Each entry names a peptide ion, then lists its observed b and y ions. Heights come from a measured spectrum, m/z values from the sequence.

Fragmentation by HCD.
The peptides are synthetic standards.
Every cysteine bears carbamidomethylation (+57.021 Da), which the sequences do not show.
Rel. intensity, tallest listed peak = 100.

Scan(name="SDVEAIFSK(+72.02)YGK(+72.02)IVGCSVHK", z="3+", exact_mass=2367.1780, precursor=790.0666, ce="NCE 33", mzs=[147.11, 203.07, 284.17, 302.13, 383.24, 393.70, 431.18, 470.27, 502.21, 525.26, 578.81, 615.30, 635.30, 687.32, 762.37, 1156.61, 1212.58], intensities=[24, 100, 82, 96, 14, 4, 48, 34, 91, 5, 4, 19, 2, 28, 3, 41, 3], ion=["y1", "b2", "y2", "b3", "y3", "y7^2+", "b4", "y4", "b5", "b9^2+", "y10^2+", "b6", "b11^2+", "y6", "b7", "y10", "b10"])

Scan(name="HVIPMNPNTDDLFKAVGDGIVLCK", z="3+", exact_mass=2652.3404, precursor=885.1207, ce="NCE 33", mzs=[147.11, 237.13, 307.14, 350.22, 420.23, 519.30, 689.40, 804.43, 861.45, 960.52, 1031.56, 1152.57], intensities=[29, 47, 47, 89, 48, 24, 26, 15, 100, 41, 17, 18], ion=["y1", "b2", "y2", "b3", "y3", "y4", "y6", "y7", "y8", "y9", "y10", "y21^2+"])

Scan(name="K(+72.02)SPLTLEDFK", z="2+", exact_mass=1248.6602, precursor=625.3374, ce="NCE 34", mzs=[147.11, 288.16, 294.18, 326.17, 385.21, 409.21, 481.76, 498.29, 538.25, 599.34, 651.33, 752.38, 865.47, 962.52, 1049.55], intensities=[18, 29, 43, 20, 5, 12, 14, 2, 16, 4, 20, 48, 18, 100, 19], ion=["y1", "b2", "y2", "y5^2+", "b3", "y3", "y8^2+", "b4", "y4", "b5", "y5", "y6", "y7", "y8", "y9"])

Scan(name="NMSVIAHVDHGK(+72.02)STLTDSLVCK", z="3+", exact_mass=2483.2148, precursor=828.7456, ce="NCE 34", mzs=[147.11, 246.09, 333.12, 432.19, 545.28, 552.77, 581.28, 616.31, 681.34, 724.85, 753.37, 775.38, 831.92, 852.44, 882.44, 939.95, 967.47, 983.47, 1089.55, 1104.53, 1161.55, 1361.66, 1380.70, 1448.70], intensities=[18, 100, 34, 12, 4, 2, 3, 5, 10, 7, 8, 4, 5, 16, 8, 9, 8, 14, 3, 7, 5, 4, 8, 4], ion=["y1", "b2", "b3", "b4", "b5", "b10^2+", "b11^2+", "b6", "b12^2+", "b13^2+", "b7", "b14^2+", "b15^2+", "b8", "b16^2+", "b17^2+", "b9", "b18^2+", "b20^2+", "b10", "b11", "b12", "y12", "b13"])

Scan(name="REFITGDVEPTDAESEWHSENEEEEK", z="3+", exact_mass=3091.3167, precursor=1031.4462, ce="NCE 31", mzs=[147.11, 276.16, 286.15, 389.17, 405.20, 410.20, 459.74, 524.26, 534.24, 546.30, 565.73, 647.35, 658.77, 663.28, 680.82, 716.34, 766.81, 777.33, 780.86, 819.40, 831.33, 866.85, 888.90, 906.37, 918.47, 993.40, 1023.41, 1047.51, 1050.47, 1130.46, 1137.47, 1158.51, 1215.53, 1280.05, 1316.54, 1330.56, 1344.57, 1360.64, 1409.09, 1473.61, 1560.72, 1732.69, 1776.79, 1847.72, 1962.87], intensities=[40, 54, 3, 4, 8, 1, 2, 10, 24, 17, 48, 10, 30, 7, 10, 16, 62, 9, 19, 39, 4, 67, 5, 8, 24, 49, 94, 100, 15, 34, 24, 4, 6, 17, 22, 4, 8, 23, 34, 5, 4, 3, 18, 4, 18], ion=["y1", "y2", "b2", "y6^2+", "y3", "b7^2+", "b8^2+", "b9^2+", "y4", "b4", "y9^2+", "b5", "y10^2+", "y5", "b12^2+", "b13^2+", "y12^2+", "y6", "b14^2+", "b7", "y13^2+", "y14^2+", "b16^2+", "y7", "b8", "y8", "y17^2+", "b9", "b18^2+", "y9", "y19^2+", "b20^2+", "b21^2+", "b22^2+", "y10", "y23^2+", "b23^2+", "b12", "b24^2+", "b25^2+", "b14", "y14", "b16", "y15", "b17"])

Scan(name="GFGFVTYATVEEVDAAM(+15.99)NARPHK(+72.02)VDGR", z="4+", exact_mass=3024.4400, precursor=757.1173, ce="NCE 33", mzs=[175.12, 205.10, 232.14, 262.12, 347.17, 409.19, 446.24, 480.58, 504.26, 508.26, 518.79, 542.60, 554.30, 575.62, 609.30, 611.33, 661.65, 684.84, 694.67, 720.36, 755.88, 806.39, 813.39, 843.40, 862.93, 880.46, 927.45, 944.45, 991.97, 1041.51, 1092.03, 1127.55, 1209.08, 1259.60], intensities=[9, 53, 69, 48, 2, 13, 2, 1, 2, 6, 2, 1, 3, 1, 3, 8, 2, 8, 2, 16, 44, 2, 60, 2, 39, 8, 51, 1, 100, 43, 52, 43, 16, 13], ion=["y1", "b2", "y2", "b3", "y3", "b4", "y4", "y12^3+", "y13^3+", "b5", "y8^2+", "y14^3+", "y9^2+", "y15^3+", "b6", "y10^2+", "y17^3+", "y11^2+", "y18^3+", "y12^2+", "y13^2+", "y21^3+", "y14^2+", "b8", "y15^2+", "y7", "y16^2+", "b9", "y17^2+", "y18^2+", "y19^2+", "y20^2+", "y21^2+", "y22^2+"])

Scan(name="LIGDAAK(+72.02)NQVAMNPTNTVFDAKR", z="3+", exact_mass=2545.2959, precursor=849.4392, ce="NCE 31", mzs=[175.12, 227.18, 284.20, 303.21, 371.21, 374.25, 399.22, 489.28, 492.26, 526.28, 574.81, 577.31, 636.35, 732.87, 735.41, 741.41, 748.38, 798.91, 836.46, 846.43, 950.51, 983.52, 1003.51, 1029.52, 1051.55, 1082.58, 1132.06, 1148.61, 1153.62, 1160.57, 1262.65, 1393.69, 1398.70, 1464.73, 1563.79, 1691.85], intensities=[98, 50, 14, 5, 13, 29, 7, 10, 16, 5, 28, 7, 46, 17, 18, 21, 1, 6, 22, 2, 30, 21, 7, 10, 15, 4, 5, 100, 13, 70, 19, 19, 2, 46, 11, 2], ion=["y1", "b2", "b3", "y2", "b7^2+", "y3", "b4", "y4", "b9^2+", "y9^2+", "y10^2+", "b11^2+", "y5", "y13^2+", "y6", "b7", "b14^2+", "b15^2+", "y7", "y15^2+", "y8", "b9", "y17^2+", "b19^2+", "y9", "b10", "y20^2+", "y10", "b11", "y21^2+", "y11", "y12", "b13", "y13", "y14", "y15"])

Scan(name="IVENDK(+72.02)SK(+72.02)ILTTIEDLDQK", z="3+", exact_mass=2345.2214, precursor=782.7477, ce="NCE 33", mzs=[147.11, 213.16, 275.17, 342.20, 386.20, 390.20, 430.72, 456.25, 481.25, 503.28, 529.77, 571.27, 586.31, 618.31, 747.35, 771.39, 858.42, 860.44, 961.48, 1058.54, 1062.53, 1171.62, 1175.62, 1284.70, 1288.70], intensities=[16, 44, 38, 9, 3, 34, 3, 3, 2, 35, 8, 10, 6, 33, 73, 28, 14, 54, 70, 41, 100, 21, 50, 4, 17], ion=["y1", "b2", "y2", "b3", "b6^2+", "y3", "y7^2+", "b4", "y8^2+", "y4", "b8^2+", "b5", "b9^2+", "y5", "y6", "b6", "b7", "y7", "y8", "b8", "y9", "b9", "y10", "b10", "y11"])

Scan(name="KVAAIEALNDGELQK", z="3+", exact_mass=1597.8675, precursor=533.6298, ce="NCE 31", mzs=[147.11, 228.17, 259.15, 275.17, 299.21, 306.69, 342.21, 370.24, 388.26, 398.75, 402.20, 483.33, 494.26, 541.80, 574.32, 606.32, 612.37, 683.41, 689.35, 796.49, 803.39, 910.54, 916.47, 987.51, 1116.55], intensities=[46, 6, 2, 16, 4, 11, 13, 22, 24, 1, 6, 31, 6, 2, 41, 1, 48, 100, 59, 14, 91, 1, 12, 11, 5], ion=["y1", "b2", "y4^2+", "y2", "b3", "b6^2+", "b7^2+", "b4", "y3", "b8^2+", "y7^2+", "b5", "y9^2+", "b11^2+", "y5", "b12^2+", "b6", "b7", "y6", "b8", "y7", "b9", "y8", "y9", "y10"])

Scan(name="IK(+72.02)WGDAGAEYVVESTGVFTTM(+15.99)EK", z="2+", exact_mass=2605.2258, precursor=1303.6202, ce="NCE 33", mzs=[147.11, 314.21, 524.24, 625.29, 772.35, 1029.49, 1116.52, 1163.54, 1245.57, 1344.64], intensities=[25, 100, 23, 18, 39, 15, 30, 14, 14, 31], ion=["y1", "b2", "y4", "y5", "y6", "y9", "y10", "b10", "y11", "y12"])